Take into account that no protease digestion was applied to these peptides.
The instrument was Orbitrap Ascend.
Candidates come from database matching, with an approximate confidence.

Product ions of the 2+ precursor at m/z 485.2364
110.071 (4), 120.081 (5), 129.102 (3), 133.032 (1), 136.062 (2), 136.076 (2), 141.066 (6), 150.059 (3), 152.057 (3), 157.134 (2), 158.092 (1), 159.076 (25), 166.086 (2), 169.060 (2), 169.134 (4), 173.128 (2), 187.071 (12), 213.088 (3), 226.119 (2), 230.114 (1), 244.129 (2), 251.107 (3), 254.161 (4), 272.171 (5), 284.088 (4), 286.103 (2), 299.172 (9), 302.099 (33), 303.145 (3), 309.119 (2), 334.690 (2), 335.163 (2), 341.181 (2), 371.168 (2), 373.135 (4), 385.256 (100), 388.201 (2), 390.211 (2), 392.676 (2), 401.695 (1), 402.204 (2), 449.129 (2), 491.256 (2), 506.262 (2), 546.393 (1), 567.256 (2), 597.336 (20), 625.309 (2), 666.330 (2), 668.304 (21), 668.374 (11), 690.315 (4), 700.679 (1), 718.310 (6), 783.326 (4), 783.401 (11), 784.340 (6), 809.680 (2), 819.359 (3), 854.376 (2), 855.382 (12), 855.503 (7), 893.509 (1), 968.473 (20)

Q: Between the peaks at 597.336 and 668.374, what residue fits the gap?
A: The distance between the peaks is 71.038, which fits the residue mass of alanine (A), 71.037.

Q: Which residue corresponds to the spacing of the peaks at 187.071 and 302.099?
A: Taking the difference yields 115.028, in agreement with aspartate (D), residue mass 115.027.

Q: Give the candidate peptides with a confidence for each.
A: DADAPDPRL
Estimated confidence: 99%
Alternative assignments: none in contention

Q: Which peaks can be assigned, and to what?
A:
- y3+, 385.256
- b3+, 302.099
- a2+, 159.076
- y5+, 597.336
- b2+, 187.071
- y6+, 668.374
- y7+, 783.401
- y5++, 299.172
- b4+, 373.135
- int PR, 254.161
- b3-H2O+, 284.088
- int PD, 213.088
- b2-H2O+, 169.060
- y6++, 334.690